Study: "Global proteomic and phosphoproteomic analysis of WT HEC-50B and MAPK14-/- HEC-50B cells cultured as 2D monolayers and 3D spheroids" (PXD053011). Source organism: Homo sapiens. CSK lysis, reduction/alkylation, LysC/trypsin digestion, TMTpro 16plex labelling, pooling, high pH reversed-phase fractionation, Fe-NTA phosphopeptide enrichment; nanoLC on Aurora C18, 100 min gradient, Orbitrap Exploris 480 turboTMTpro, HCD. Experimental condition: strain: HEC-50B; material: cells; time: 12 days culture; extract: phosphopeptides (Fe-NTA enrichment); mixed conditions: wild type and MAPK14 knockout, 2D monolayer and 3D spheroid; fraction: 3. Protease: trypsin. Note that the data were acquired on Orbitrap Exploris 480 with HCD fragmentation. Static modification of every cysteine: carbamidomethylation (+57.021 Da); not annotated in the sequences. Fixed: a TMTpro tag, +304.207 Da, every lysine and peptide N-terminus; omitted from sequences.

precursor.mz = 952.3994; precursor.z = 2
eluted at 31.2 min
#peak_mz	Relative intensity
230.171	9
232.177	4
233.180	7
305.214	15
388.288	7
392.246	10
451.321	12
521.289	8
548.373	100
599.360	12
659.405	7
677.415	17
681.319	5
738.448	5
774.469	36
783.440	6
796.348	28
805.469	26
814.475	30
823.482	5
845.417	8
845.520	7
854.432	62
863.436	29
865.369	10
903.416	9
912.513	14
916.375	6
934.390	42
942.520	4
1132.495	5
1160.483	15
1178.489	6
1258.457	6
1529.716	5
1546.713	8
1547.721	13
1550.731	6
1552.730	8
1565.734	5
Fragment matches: 548.373 y2+ | 774.469 y4+ | 796.348 b4+ | 677.415 y3+ | 305.214 cleaved tag | 451.321 y1+ | 392.246 b1+ | 865.369 b5-H3PO4+ | 903.416 precursor-H3PO4++ | 521.289 b2+ | 659.405 y3-H2O+ | 1258.457 b8-H3PO4+ | 681.319 b3+
Candidate sequences:
1. SECDS(ph)S(ph)PEPK [strong, 90%]
Molecular formula: C60[13C]14H122N14[15N]4O33P2S; Monoisotopic mass: 1902.7969 Da; Share of listed intensity explained: 43%; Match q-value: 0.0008; Protein: Serine/arginine repetitive matrix protein 2 (SRRM2, Q9UQ35); Taxon: Homo sapiens; Measured neutral mass: 1902.784 Da; Residues the ladder does not order: none